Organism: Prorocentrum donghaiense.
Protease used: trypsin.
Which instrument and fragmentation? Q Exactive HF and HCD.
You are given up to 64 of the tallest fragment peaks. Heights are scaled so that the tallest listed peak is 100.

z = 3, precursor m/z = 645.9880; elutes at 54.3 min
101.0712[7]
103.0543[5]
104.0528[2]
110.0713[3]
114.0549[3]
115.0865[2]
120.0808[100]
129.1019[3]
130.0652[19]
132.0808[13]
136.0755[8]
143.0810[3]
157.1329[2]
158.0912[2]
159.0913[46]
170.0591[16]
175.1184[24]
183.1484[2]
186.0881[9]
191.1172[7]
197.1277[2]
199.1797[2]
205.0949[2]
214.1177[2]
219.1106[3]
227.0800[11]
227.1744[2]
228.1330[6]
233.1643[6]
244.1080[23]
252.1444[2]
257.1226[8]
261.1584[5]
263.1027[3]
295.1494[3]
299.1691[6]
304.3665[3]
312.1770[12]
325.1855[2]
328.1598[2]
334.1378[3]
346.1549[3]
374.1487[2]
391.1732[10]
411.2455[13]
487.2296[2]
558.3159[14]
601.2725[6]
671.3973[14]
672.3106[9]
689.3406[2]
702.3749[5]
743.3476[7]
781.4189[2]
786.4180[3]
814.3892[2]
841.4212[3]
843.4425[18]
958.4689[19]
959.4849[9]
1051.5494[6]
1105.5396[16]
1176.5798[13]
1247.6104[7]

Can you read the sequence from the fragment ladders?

Converting the precursor at m/z 645.9880 (3+) to neutral mass gives 1934.942 Da.

y ladder, starting at 19.018 for water plus a proton, read from the C-terminus:
y1 175.1184: +156.1006 = R
y2 312.1770: +137.0586 = H
y3 411.2455: +99.0685 = V
y4 558.3159: +147.0704 = F
y5 671.3973: +113.0814 = L/I
y6 786.4180: +115.0207 = D
y7 843.4425: +57.0245 = G
y8 958.4689: +115.0264 = D
y9 1105.5396: +147.0707 = F
y10 1176.5798: +71.0402 = A
y11 1247.6104: +71.0306 = A
Last y -> MH+ (whole peptide): 688.34 = a gap of unknown composition

b fragments, read from the N-terminus, starting with one proton (1.007):
b2 244.1080: +243.1007 = a mass that would fit D + Q, or E + N, or G + W
b3 391.1732: +147.0652 = F
b ion 689.3406: +298.1674 = a gap of unknown composition

From these steps alone: (243.1007 Da)F(298.1674 Da)AAFDGDLFVHR. Mass does not tell L from I, so L stands for either.

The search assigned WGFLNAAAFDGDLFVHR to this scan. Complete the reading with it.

The gap of 243.1007 is WG, calculated 243.101.
The gap of 298.1674 is LNA, calculated 298.164.
Peptide mass: 1934.943 Da (calculated).

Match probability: 99%
Ions assigned: {"imm. H": 110.07, "internal AA-CO": 115.09, "imm. F": 120.08, "internal AA": 143.08, "y1-NH3": 158.09, "imm. W": 159.09, "y1": 175.12, "internal NA": 186.09, "internal AF-CO": 191.12, "internal GF": 205.09, "internal AAA": 214.12, "internal AF": 219.11, "internal LN": 228.13, "internal FL-CO": 233.16, "b2": 244.11, "internal NAA": 257.12, "internal FL": 261.16, "internal FD": 263.10, "y2-NH3": 295.15, "internal LNA": 299.17, "y2": 312.18, "internal NAAA": 328.16, "internal AFD": 334.14, "b3": 391.17, "y3": 411.25, "y4": 558.32, "b5-NH3": 601.27, "y5": 671.40, "b6-NH3": 672.31, "b6": 689.34, "b7-NH3": 743.35, "y6": 786.42, "b8-NH3": 814.39, "y7": 843.44, "y8": 958.47, "y9": 1105.54, "y10": 1176.58, "y11": 1247.61}